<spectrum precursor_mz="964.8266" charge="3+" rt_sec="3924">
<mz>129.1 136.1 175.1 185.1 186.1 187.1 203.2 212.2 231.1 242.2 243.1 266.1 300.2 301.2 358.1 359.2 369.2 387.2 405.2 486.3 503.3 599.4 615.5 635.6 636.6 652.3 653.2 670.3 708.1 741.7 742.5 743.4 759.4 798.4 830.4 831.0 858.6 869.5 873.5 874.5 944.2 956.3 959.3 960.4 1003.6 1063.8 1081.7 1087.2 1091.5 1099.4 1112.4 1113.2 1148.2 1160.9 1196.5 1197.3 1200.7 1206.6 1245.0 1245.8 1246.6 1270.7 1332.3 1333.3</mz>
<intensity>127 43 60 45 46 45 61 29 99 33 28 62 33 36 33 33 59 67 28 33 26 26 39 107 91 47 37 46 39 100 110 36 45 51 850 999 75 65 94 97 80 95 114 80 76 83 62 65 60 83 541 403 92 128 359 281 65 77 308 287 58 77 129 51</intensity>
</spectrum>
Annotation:
* 175.1 = y(1) +R
* 359.2 = y(3) +AL
* 1003.6 = y(9)
* 858.6 = y(16) 2+
* 1063.8 = y(20) 2+
* 1112.4 = y(21) 2+ +P
* 741.7 = y(21) 3+
* 1196.5 = y(23) 2+ +PA
* 1245.0 = y(24) 2+ +P
* 231.1 = b(2) +TE
* 405.2 = b(4) +SS
* 670.3 = b(7) +PPA
* 387.2 = b(4)-H2O
* 1206.6 = a(13)
* 830.4 = y(15) 2+ or y(24) 3+
Top candidate: TESSPPAPPISLGSDRLSPAAMNEQALR
Estimated confidence: 0.90
Other contenders: none in contention
PTMs: none | Molecular formula: C122H202N36O43S | Mass error: +4.6 ppm | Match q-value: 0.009 | Source protein: Ubiquitin carboxyl-terminal hydrolase 43 (Usp43, Q8BUM9) | Residues: 1028-1055 | Protein's organism: Mus musculus | Precursor neutral mass: 2891.458 Da

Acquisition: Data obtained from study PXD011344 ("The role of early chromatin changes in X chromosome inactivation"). The origin of the sample is Mus musculus. The sample: strain: TX1072 female embryonic stem cell line or derived clone; material: embryonic stem cell nuclear extract; extract: anti-FLAG immunoprecipitation, on-bead digest. Proteins were subjected to digestion with trypsin. Instrument used: Orbitrap Fusion. Fragmentation used: HCD. Low-resolution MS/MS; allow 0.5 m/z on fragment masses.